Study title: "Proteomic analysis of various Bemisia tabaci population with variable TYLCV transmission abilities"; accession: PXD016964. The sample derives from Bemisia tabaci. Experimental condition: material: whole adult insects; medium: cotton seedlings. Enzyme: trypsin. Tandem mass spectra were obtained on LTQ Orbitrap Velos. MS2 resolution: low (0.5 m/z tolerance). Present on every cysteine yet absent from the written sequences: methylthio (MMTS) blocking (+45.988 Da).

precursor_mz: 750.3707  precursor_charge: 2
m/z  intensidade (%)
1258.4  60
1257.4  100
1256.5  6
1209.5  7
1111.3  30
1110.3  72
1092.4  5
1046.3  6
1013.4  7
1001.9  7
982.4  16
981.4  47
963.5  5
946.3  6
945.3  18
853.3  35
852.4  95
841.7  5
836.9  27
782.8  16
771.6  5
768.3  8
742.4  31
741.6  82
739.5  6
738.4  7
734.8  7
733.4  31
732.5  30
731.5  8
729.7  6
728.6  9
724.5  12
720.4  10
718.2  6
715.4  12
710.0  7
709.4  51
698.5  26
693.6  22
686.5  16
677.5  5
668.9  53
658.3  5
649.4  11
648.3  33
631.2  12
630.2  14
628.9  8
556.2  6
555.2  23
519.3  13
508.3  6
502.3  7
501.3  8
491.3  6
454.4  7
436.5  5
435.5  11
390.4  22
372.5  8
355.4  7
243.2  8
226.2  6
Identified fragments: 226.2 b2-NH3; 243.2 b2; 390.4 b3; 501.3 b4-H2O; 519.3 b4; 555.2 y5; 556.2 y5 isotope; 630.2 b5-H2O; 648.3 b5; 649.4 b5 isotope; 693.6 y12(2+); 738.4 y7-NH3; 741.6 p-H2O(2+); 742.4 p-NH3(2+); 852.4 y8; 853.3 y8 isotope; 945.3 b8; 946.3 b8 isotope; 963.5 y9-H2O; 981.4 y9; 982.4 y9 isotope; 1046.3 b9; 1092.4 y10-H2O; 1110.3 y10; 1111.3 y10 isotope; 1209.5 b10; 1257.4 y11; 1258.4 y11 isotope
Best candidate: NKFEEPTVTYSGK 99%
Monoisotopic mass: 1498.7304 Da
Explained intensity: 63%
Backbone bonds with an ion: 8 of 12
Species: Bemisia tabaci
Neutral mass: 1498.727 Da
Order not fixed by the main ion series: P6-V8, S11-K13